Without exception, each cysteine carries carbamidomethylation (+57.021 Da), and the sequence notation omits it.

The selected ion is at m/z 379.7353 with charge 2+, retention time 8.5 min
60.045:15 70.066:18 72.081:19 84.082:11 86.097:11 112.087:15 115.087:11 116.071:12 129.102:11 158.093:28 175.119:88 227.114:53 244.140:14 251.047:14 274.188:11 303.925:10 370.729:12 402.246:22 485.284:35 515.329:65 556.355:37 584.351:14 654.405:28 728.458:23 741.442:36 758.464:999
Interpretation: RSLAGVR
Reliability: moderate
Other contenders: SRILGGR (very weak)
More than one sequence is compatible with the scan.
Neutral mass: 757.456 Da
Fragment assignments, taking the likeliest candidate: imm(S) at 60.045, imm(V) at 72.081, imm(L/I) at 86.097, imm(R-NH3) at 112.087, y1-NH3 at 158.093, y1 at 175.119, b2-NH3 at 227.114, b2 at 244.140, y2 at 274.188, parent-H2O++ at 370.729, y4 at 402.246, b5 at 485.284, y5 at 515.329, a6 at 556.355, b6 at 584.351, parent at 758.464

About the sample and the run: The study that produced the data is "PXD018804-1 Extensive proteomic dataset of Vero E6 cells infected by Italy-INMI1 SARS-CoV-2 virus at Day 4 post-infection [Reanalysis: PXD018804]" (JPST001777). Experimental condition: organism: Chlorocebus sabaeus and SARS-CoV-2; strain: Vero E6 cells; virus isolate Italy-INMI1; material: cells; treatment: SARS-CoV-2 infection; dose: multiplicity of infection 0.01; time: 4 days post-infection. Proteolysis was carried out with trypsin. Spectra from Q Exactive HF.